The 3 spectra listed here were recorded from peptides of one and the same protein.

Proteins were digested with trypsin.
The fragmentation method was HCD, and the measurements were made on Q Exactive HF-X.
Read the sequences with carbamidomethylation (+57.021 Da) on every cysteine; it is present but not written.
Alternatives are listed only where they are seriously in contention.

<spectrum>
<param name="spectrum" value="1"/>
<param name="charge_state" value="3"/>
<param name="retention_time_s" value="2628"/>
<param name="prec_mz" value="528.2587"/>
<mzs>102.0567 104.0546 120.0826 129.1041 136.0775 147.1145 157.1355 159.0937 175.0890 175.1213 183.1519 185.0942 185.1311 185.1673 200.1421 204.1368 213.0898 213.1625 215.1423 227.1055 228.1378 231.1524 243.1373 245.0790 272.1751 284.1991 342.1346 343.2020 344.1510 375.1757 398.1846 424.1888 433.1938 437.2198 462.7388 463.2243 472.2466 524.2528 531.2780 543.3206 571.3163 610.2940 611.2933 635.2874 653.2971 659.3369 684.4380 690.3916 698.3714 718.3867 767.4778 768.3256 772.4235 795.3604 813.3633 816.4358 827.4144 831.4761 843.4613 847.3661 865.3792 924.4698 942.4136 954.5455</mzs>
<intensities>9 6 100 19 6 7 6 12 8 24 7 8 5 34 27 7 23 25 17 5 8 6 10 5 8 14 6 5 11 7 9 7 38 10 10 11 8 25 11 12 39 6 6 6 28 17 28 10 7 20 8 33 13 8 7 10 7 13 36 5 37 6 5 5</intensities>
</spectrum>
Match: KVDEVFPDESFDR [0.99]
Peaks accounted for: 102.0567 -> imm. E, 120.0826 -> imm. F, 175.1213 -> y1, 185.0942 -> internal-PD-CO, 213.0898 -> internal-PD, 245.0790 -> internal-DE, 342.1346 -> internal-PDE, 343.2020 -> b3, 344.1510 -> internal-VDE, 424.1888 -> y7-H2O^2+, 433.1938 -> y7^2+, 437.2198 -> y3, 472.2466 -> b4, 524.2528 -> y4, 543.3206 -> a5, 571.3163 -> b5, 635.2874 -> y5-H2O, 653.2971 -> y5, 690.3916 -> a6, 718.3867 -> b6, 768.3256 -> y6, 847.3661 -> y7-H2O, 865.3792 -> y7

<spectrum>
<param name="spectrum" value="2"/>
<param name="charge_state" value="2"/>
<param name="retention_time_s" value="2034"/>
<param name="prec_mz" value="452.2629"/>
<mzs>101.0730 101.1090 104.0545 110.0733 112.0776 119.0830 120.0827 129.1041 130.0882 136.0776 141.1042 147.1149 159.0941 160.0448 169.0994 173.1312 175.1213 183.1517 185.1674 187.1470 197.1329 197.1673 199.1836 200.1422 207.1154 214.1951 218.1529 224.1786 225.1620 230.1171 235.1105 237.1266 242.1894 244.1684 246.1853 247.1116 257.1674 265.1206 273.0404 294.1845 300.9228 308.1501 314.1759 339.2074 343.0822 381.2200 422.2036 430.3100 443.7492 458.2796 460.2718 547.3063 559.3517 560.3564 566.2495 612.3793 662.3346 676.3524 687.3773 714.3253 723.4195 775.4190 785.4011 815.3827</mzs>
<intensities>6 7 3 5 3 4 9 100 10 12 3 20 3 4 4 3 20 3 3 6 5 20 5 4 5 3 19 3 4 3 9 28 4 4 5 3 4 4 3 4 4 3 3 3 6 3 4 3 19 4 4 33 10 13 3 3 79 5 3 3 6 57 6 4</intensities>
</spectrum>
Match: KIDSWVR [0.99]
Peaks accounted for: 101.1090 -> a1, 159.0941 -> imm. W, 175.1213 -> y1, 214.1951 -> a2, 224.1786 -> b2-H2O, 225.1620 -> b2-NH3, 242.1894 -> b2, 257.1674 -> y2-NH3, 339.2074 -> b3-H2O, 443.7492 -> precursor-NH3^2+, 460.2718 -> y3, 547.3063 -> y4, 662.3346 -> y5, 775.4190 -> y6

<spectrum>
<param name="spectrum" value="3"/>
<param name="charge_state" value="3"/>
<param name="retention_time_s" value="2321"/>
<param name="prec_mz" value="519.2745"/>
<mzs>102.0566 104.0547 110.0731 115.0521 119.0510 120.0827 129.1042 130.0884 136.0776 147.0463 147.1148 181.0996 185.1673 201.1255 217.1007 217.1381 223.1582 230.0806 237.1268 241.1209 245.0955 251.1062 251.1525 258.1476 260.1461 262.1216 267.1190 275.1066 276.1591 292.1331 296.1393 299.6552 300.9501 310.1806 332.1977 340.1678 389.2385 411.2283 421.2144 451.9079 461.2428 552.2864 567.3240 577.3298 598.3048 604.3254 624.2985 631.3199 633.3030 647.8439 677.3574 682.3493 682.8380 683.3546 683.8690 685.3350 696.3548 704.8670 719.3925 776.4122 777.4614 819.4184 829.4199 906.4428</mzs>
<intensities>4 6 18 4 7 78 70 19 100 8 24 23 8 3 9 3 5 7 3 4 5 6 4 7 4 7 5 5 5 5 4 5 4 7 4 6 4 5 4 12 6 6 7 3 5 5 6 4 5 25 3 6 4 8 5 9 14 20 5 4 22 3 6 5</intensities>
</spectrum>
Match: TTHIASFLSHEAGGK [0.99]
Peaks accounted for: 102.0566 -> imm. E, 110.0731 -> imm. H, 120.0827 -> imm. F, 129.1042 -> y1-H2O, 130.0884 -> y1-NH3, 147.1148 -> y1, 299.6552 -> y6^2+, 332.1977 -> y4, 340.1678 -> b3, 451.9079 -> y13^3+, 461.2428 -> y5, 552.2864 -> y11^2+, 598.3048 -> y6, 677.3574 -> y13^2+, 685.3350 -> y7, 696.3548 -> b14-H2O^2+
Probable second peptide in the scan: YQGGDNAGHTIKFDGVTYK (4+, m/z 518.51): 292.1331 -> b2, 310.1806 -> y2, 411.2283 -> y3, 567.3240 -> y5, 682.3493 -> y6, 829.4199 -> y7

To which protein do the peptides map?
16S rRNA (cytosine(967)-C(5))-methyltransferase (rsmB, A0AAW9JV06, Carnobacterium maltaromaticum).

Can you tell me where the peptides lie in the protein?
KIDSWVR (87-93), TTHIASFLSHEAGGK (281-295), KVDEVFPDESFDR (331-343).

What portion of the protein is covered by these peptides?
35 of its 462 residues (8%).